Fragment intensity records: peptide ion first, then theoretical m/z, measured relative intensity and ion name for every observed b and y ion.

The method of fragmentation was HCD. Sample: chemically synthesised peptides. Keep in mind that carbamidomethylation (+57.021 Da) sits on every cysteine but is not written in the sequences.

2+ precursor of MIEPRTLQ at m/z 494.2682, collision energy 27
147.0764 <13> "y1"
245.1318 <48> "b2"
260.1605 <1> "y2"
307.6847 <2> "y5^2+"
374.1744 <13> "b3"
428.7480 <2> "y7^2+"
517.3093 <2> "y4"
614.3621 <100> "y5"
728.3760 <1> "b6"
743.4046 <91> "y6"
841.4600 <7> "b7"
856.4887 <18> "y7"

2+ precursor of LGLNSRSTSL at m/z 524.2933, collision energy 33
132.1019 <15> "y1"
171.1128 <19> "b2"
219.1339 <15> "y2"
284.1969 <4> "b3"
398.2398 <2> "b4"
439.2405 <3> "y8^2+"
458.7460 <2> "b9^2+"
467.7513 <1> "y9^2+"
563.3148 <7> "y5"
641.3729 <3> "b6"
650.3468 <33> "y6"
764.3897 <88> "y7"
829.4526 <9> "b8"
877.4738 <28> "y8"
916.4847 <13> "b9"
934.4952 <100> "y9"

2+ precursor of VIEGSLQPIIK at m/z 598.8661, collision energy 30
147.1128 <7> "y1"
213.1598 <41> "b2"
260.1969 <7> "y2"
342.2024 <5> "b3"
373.2809 <1> "y3"
470.3337 <49> "y4"
486.2558 <2> "b5"
492.7899 <1> "y9^2+"
549.3319 <2> "y10^2+"
598.3923 <12> "y5"
711.4763 <7> "y6"
727.3985 <2> "b7"
798.5084 <8> "y7"
855.5298 <45> "y8"
984.5724 <100> "y9"
1097.6565 <4> "y10"